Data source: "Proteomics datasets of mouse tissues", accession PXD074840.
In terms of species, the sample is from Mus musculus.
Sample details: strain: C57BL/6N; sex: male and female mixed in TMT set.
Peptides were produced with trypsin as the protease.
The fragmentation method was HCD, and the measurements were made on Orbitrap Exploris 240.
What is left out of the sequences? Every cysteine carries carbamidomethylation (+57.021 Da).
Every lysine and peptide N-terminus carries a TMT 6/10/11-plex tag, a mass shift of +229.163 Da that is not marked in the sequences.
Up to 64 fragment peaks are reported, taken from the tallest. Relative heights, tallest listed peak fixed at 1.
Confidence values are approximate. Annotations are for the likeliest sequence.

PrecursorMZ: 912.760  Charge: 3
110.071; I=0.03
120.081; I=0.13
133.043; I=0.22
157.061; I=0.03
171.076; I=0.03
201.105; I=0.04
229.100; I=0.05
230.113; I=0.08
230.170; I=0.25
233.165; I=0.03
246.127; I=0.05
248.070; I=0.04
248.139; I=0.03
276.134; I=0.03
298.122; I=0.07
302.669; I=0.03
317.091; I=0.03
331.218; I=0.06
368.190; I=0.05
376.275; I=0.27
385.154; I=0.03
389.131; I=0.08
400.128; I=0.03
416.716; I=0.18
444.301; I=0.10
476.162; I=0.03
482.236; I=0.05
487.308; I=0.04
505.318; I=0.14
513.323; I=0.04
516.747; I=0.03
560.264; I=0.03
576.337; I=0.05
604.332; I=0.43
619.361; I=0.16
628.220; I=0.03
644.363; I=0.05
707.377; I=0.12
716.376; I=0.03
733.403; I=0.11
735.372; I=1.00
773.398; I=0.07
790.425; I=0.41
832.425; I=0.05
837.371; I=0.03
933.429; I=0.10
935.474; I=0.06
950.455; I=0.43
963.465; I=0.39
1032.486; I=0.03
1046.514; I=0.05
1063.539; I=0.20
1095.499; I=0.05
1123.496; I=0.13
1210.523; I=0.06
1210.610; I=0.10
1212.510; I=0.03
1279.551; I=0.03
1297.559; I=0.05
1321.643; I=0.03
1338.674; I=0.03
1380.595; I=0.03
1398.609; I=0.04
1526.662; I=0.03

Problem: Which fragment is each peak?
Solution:
376.275 → y1 +K
505.318 → y2 +E
619.361 → y3 +N
733.403 → y4 +N
790.425 → y5 +G
950.455 → y6 +C
1063.539 → y7 +L
1210.610 → y8 +F
1338.674 → y9 +Q
331.218 → b1 +T
444.301 → b2 +L
604.332 → b3 +C
735.372 → b4 +M
832.425 → b5 +P
963.465 → b6 +M
1123.496 → b7 +C
1210.523 → b8 +S
1297.559 → b9 +S
1398.609 → b10 +T
1526.662 → b11 +Q
487.308 → y2-H2O
716.376 → y4-NH3
773.398 → y5-NH3
933.429 → y6-NH3
1046.514 → y7-NH3
1321.643 → y9-NH3
1279.551 → b9-H2O
1380.595 → b10-H2O
576.337 → a3
707.377 → a4
935.474 → a6
1095.499 → a7
201.105 → int. MP-CO
229.100 → int. MP
230.113 → int. TQ
248.070 → int. CS
248.139 → int. QF-CO
276.134 → int. QF
389.131 → int. CMP
476.162 → int. PMCS
120.081 → imm(F)
133.043 → imm(C(cam))
230.170 → intact tag

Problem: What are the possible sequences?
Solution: TLCMPMCSSTQFLCGNNEK (99%)

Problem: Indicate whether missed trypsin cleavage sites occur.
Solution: There are none.

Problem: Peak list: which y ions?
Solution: y1, y2, y3, y4, y5, y6, y7, y8 and y9.